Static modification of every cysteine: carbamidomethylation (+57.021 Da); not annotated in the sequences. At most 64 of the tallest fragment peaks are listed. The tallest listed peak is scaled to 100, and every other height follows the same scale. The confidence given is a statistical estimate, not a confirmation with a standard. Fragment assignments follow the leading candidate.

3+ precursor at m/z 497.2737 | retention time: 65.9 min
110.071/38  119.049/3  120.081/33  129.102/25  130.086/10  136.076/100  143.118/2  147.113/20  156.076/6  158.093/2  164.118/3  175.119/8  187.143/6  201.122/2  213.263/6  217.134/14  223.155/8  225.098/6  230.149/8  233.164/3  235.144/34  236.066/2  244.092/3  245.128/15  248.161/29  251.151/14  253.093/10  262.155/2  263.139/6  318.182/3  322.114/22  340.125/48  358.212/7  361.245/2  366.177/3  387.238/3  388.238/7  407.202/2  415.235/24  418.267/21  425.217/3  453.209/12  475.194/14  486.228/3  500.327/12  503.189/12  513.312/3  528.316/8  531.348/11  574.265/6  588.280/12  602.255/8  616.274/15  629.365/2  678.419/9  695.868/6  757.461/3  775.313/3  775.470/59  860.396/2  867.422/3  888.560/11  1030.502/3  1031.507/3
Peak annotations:
- y1 +K, 147.113
- y2 +T, 248.161
- y3 +I, 361.245
- y4 +G, 418.267
- y5 +L, 531.348
- y6 +F, 678.419
- y7 +P, 775.470
- y7^2, 388.238
- y8 +L, 888.560
- y9^2 +H, 513.312
- y12^2 +YSD, 695.868
- b2 +VY, 263.139
- b5 +SDH, 602.255
- y1-H2O, 129.102
- y1-NH3, 130.086
- y2-H2O, 230.149
- y4-NH3^2, 201.122
- y7-H2O, 757.461
- b2-H2O, 245.128
- a2, 235.144
- a5, 574.265
- internal HL-CO, 223.155
- internal DH-CO, 225.098
- internal HL, 251.151
- internal DH, 253.093
- internal FLG, 318.182
- internal SDH-H2O, 322.114
- internal SDH, 340.125
- internal LPF, 358.212
- internal DHL, 366.177
- internal PFLG, 415.235
- internal SDHL, 453.209
- internal YSDH, 503.189
- internal PFLGI, 528.316
- internal PFLGIT, 629.365
- imm. H, 110.071
- imm. F, 120.081
- imm. Y, 136.076
Suggested sequence: VYSDHLPFLGITK [confident]
Modified residues: none
Elemental formula: C71H108N16O19
Monoisotopic mass: 1488.7977 Da
Matched intensity: 82%
Backbone bonds with an ion: 11 of 12
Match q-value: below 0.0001
Protein match: RING-type E3 ubiquitin transferase (DPMN_004161, A0A9D4MPV5)
Location: 274-286

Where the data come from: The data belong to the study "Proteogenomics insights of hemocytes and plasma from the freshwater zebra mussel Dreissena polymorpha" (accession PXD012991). The analysed material came from Dreissena polymorpha. The proteins were cleaved with trypsin. The measurements were made on Q Exactive.